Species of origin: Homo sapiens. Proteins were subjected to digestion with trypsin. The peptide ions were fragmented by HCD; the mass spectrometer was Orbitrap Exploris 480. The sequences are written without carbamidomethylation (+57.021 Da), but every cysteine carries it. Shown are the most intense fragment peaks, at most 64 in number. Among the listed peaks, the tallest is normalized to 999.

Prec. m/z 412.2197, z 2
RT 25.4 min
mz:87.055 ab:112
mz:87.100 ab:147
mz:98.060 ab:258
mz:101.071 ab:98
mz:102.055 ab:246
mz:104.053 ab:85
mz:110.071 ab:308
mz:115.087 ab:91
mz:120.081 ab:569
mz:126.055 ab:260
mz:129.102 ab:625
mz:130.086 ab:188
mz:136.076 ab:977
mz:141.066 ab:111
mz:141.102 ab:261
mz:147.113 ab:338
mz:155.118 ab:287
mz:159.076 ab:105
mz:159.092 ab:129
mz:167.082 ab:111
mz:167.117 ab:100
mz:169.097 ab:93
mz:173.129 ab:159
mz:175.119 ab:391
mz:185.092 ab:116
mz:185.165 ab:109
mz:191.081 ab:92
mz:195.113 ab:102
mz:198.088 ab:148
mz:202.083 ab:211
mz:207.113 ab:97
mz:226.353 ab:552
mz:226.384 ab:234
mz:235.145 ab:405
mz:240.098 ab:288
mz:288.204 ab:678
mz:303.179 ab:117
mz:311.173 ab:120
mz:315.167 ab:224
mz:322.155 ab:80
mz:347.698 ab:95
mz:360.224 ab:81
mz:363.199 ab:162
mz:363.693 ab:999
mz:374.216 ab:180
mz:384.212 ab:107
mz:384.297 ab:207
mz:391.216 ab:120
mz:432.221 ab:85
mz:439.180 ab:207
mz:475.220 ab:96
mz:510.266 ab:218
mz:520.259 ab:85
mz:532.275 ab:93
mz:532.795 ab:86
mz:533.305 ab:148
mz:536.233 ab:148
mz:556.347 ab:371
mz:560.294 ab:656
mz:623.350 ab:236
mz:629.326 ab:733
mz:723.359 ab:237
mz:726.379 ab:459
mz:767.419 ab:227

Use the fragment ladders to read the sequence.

Neutral mass 822.425 Da (precursor m/z 412.2197, 2+).

y ions in order from the C-terminus, measured from water plus a proton (19.018):
y1 175.119: +156.101 = R
y2 288.204: +113.085 = L/I
y4 532.275: +244.071 = a gap that could be D + E, or M(+15.99) + P
y5 629.326: +97.051 = P
y6 726.379: +97.053 = P
Step from the final y ion to the whole peptide (MH+): 97.05 = P

b series read N-terminus first; origin at a proton (1.007):
b2 195.113: +194.106 = tentatively P + P
b 536.233: +341.120 = unidentified residues
Last b -> MH+ - H2O (whole peptide): 269.19 = a gap that could be L/I + R

That gives PPP[244.071]LR; these steps do not settle the rest. Leu and Ile weigh the same, so both are written L.

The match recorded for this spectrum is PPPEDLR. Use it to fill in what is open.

244.071: ED, 244.070 by calculation
Calculated mass 822.424 Da; observed 822.425 Da.

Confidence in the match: probable
Interpreted peaks: immonium E at 102.06; a2 at 167.12; y1 at 175.12; b2 at 195.11; y2 at 288.20; y5²⁺ at 315.17; y6²⁺ at 363.69; internal PPED at 439.18; y4 at 532.28; b5 at 536.23; y5 at 629.33; y6 at 726.38